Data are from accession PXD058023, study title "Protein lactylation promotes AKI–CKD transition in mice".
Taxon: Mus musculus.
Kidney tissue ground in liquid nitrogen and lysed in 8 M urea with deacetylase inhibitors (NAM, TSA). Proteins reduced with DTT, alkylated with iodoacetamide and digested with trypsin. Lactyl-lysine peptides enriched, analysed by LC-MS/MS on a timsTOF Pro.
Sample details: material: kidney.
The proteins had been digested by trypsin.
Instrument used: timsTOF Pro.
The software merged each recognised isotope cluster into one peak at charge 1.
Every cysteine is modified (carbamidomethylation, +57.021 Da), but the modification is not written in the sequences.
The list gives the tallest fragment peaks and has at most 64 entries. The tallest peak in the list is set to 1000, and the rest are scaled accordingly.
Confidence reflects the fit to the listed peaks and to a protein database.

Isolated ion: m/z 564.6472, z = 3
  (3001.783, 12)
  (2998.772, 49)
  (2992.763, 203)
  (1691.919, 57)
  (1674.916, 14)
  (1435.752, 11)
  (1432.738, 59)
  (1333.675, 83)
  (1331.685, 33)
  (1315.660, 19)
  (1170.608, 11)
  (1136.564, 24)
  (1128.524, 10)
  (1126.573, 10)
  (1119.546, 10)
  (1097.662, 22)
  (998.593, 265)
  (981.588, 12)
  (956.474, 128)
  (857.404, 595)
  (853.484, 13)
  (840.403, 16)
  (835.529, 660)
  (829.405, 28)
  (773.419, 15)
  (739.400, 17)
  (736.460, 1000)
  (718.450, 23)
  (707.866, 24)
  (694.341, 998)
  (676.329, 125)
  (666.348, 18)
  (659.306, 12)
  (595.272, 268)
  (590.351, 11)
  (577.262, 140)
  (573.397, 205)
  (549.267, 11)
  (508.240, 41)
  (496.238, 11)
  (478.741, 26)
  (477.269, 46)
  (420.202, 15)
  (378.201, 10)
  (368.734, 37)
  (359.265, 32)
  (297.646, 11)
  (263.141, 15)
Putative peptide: KESYSVYVYK(hib)VLK
Probability correct: 90%
Modified residues: hydroxyisobutyrylation on K10
Calculated mass: 1690.9182 Da
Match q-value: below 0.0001
Order not fixed by the main ion series: K1-Y4
Fragment matches:
359.27  y_3
573.40  y_4
736.46  y_5
368.73  y_5++
835.53  y_6
998.59  y_7
1097.66  y_8
508.24  b_4
595.27  b_5
694.34  b_6
857.40  b_7
956.47  b_8
478.74  b_8++
1119.55  b_9
1333.68  b_10
1432.74  b_11
773.42  b_12++
577.26  b_5-H2O
676.33  b_6-H2O
420.20  b_7-H2O++
1315.66  b_10-H2O
707.87  b_11-H2O++
666.35  a_6
829.41  a_7
1691.92  precursor
263.14  VY internal
378.20  YK(hib) internal
477.27  VYK(hib) internal
590.35  YK(hib)VL internal